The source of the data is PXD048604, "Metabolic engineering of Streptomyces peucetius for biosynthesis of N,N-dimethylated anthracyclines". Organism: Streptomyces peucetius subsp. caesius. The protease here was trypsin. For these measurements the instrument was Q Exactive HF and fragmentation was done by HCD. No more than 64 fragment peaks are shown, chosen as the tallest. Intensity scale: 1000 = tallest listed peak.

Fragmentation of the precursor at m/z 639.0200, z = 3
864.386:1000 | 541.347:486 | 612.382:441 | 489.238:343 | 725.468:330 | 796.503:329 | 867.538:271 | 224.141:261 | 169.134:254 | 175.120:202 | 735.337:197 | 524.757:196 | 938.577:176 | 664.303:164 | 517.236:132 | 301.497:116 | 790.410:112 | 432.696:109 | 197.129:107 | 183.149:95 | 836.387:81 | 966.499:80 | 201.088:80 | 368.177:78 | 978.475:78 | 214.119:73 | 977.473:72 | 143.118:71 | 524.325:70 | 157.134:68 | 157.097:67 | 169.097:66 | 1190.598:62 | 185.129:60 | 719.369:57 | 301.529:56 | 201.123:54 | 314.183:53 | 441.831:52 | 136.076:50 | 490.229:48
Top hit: [Carbamidomethyl]-RTSDFAEIAAALAPIGVR (leaning); alternatively RTSD[Carbamidomethyl]FAEIAAALAPIGVR (doubtful)
Peak assignments for the leading candidate: 157.097 GV internal, 157.134 IA-CO internal, 169.097 AP internal, 175.120 y1, 185.129 IA internal, 201.088 AE internal, 214.119 AAA internal, 314.183 y3-NH3, 368.177 b6++, 432.696 b7++, 489.238 b8++, 517.236 b4, 524.757 b9++, 541.347 y5, 612.382 y6, 664.303 b5, 725.468 y7, 735.337 b6, 796.503 y8, 836.387 a7, 864.386 b7, 867.538 y9, 938.577 y10, 977.473 b8, 978.475 b8 isotope